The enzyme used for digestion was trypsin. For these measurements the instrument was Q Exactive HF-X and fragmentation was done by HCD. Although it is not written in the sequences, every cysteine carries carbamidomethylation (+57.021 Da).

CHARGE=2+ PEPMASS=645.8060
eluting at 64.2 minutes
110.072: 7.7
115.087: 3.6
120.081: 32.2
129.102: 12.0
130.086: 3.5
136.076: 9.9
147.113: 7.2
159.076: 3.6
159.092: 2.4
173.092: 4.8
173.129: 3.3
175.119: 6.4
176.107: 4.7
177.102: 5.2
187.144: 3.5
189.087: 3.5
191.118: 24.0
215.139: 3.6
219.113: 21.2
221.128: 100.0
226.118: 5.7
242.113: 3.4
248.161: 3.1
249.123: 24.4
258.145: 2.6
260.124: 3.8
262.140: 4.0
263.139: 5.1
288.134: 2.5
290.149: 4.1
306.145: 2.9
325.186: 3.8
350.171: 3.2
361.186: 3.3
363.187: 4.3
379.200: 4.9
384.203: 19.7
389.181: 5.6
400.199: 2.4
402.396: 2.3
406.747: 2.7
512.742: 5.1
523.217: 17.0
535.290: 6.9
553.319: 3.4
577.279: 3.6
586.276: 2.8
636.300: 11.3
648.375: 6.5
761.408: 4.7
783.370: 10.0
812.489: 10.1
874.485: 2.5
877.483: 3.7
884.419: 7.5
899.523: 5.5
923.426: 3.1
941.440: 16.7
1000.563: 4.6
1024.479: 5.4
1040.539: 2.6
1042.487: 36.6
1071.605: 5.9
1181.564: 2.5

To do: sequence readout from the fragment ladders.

The 2+ precursor ion, m/z 645.8060, has neutral mass 1289.597 Da.

Reading the y ions from the C-terminus, with water plus a proton (19.018) as the start:
y1 147.113: +128.095 = K
y2 262.140: +115.027 = D
y3 363.187: +101.047 = T
y4 523.217: +160.030 = C(+57.02)
y5 636.300: +113.083 = L/I
y6 783.370: +147.070 = F
y7 884.419: +101.049 = T
y8 941.440: +57.021 = G
y9 1042.487: +101.047 = T
How far from the last y ion to MH+? 248.12 = tentatively F + T, order unknown

Here is the b series, read from the N-terminus and starting from a proton (1.007):
b2 249.123: +248.116 = tentatively F + T, order unknown
b3 350.171: +101.048 = T

From these steps alone: [248.116 Da]TGTFLCTDK. Mass does not tell L from I, so L stands for either.

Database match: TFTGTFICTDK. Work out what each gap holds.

TF weighs 248.116, for the gap of 248.116.
Its calculated mass is 1289.596 Da, and the precursor gives 1289.597.

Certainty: confident, 99%
Ions assigned: {"F immonium": 120.081, "y1-H2O": 129.102, "y1-NH3": 130.086, "y1": 147.113, "internal-TG": 159.076, "a2": 221.128, "internal-TGT-H2O": 242.113, "b2": 249.123, "internal-TGT": 260.124, "y2": 262.140, "internal-FTG-H2O": 288.134, "internal-FTG": 306.145, "b3": 350.171, "y3": 363.187, "b4-H2O": 389.181, "y9-H2O^2": 512.742, "y4": 523.217, "y10-H2O^2": 586.276, "y5": 636.300, "y6": 783.370, "y7": 884.419, "y8-H2O": 923.426, "y8": 941.440, "y9-H2O": 1024.479, "y9": 1042.487}
Apparently also in the isolation window: AFATSPQVLVEK (2+, m/z 645.36): b2 219.113, b3 290.149, y7 812.489, y8 899.523, y9 1000.563, y10 1071.605